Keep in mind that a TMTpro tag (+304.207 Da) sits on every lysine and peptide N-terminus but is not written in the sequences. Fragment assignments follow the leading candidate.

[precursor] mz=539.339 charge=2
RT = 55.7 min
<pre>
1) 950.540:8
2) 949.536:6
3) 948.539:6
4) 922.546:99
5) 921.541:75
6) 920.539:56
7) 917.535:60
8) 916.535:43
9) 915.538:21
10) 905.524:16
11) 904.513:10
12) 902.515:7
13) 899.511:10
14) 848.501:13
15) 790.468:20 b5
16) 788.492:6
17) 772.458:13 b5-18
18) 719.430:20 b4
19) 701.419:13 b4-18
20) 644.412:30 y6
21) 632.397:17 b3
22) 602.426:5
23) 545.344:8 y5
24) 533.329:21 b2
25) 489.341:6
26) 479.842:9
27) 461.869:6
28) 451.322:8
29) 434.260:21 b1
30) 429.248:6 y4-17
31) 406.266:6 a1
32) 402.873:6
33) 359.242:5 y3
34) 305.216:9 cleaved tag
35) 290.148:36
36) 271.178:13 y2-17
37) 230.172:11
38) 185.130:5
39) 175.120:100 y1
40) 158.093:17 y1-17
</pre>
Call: EVVSALR
How sure: confident
Alternatives: none
Modifications: only the fixed ones; Chemical formula: C41[13C]7H85N11[15N]2O14; Calculated mass: 1076.6514 Da; Explained intensity: 38%; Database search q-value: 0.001; Order not shown by the fragments: none

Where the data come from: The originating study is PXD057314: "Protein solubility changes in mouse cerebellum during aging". The analysed material came from Mus musculus. Sample conditions: run type: fraction series; material: cerebellum; fraction: 64. Digest: trypsin. MS2 spectra: HCD, acquired on Orbitrap Exploris 480.